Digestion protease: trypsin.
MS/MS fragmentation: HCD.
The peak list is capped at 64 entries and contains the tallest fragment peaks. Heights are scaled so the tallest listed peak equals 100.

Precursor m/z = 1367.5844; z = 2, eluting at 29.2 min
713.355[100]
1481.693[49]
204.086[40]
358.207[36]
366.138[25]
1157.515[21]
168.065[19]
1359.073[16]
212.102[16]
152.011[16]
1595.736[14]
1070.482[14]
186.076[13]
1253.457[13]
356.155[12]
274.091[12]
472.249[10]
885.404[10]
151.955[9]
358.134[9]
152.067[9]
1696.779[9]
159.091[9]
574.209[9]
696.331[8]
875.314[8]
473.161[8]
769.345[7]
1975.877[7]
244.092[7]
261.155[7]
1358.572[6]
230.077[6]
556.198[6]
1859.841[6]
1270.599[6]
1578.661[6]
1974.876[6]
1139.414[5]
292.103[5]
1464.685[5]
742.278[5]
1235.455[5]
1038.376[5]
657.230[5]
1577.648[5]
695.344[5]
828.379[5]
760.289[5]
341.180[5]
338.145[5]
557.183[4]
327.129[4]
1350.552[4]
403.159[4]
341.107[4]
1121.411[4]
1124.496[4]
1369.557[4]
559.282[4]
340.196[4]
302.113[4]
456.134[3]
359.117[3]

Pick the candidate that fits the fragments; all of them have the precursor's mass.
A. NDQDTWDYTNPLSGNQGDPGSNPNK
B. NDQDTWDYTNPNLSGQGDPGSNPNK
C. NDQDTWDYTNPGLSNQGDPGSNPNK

Answer: B
How many b and y ions match? 21 for A, 25 for B and 21 for C.

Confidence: 0.99
Ions assigned: 261.155 (y2), 358.207 (y3), 472.249 (y4), 559.282 (y5), 713.355 (y7), 828.379 (y8), 885.404 (y9), 1070.482 (y11), 1157.515 (y12), 1270.599 (y13), 1481.693 (y15), 1595.736 (y16), 1696.779 (y17), 1859.841 (y18), 1974.876 (y19), 230.077 (b2), 358.134 (b3), 473.161 (b4), 574.209 (b5), 760.289 (b6), 875.314 (b7), 1038.376 (b8), 1139.414 (b9), 1253.457 (b10), 1577.648 (b13), 340.196 (y3-18), 341.180 (y3-17), 695.344 (y7-18), 696.331 (y7-17), 341.107 (b3-17), 456.134 (b4-17), 556.198 (b5-18), 557.183 (b5-17), 742.278 (b6-18), 1121.411 (b9-18), 1235.455 (b10-18), 1358.572 (precursor-18^2+), 1359.073 (precursor-17^2+), 212.102 (internal NP), 244.092 (internal DQ), 302.113 (internal WD), 327.129 (internal GDPG), 356.155 (internal PGSN), 359.117 (internal DQD), 403.159 (internal DTW), 159.091 (imm W), 1578.661 (b13 isotope), 1975.877 (y19 isotope)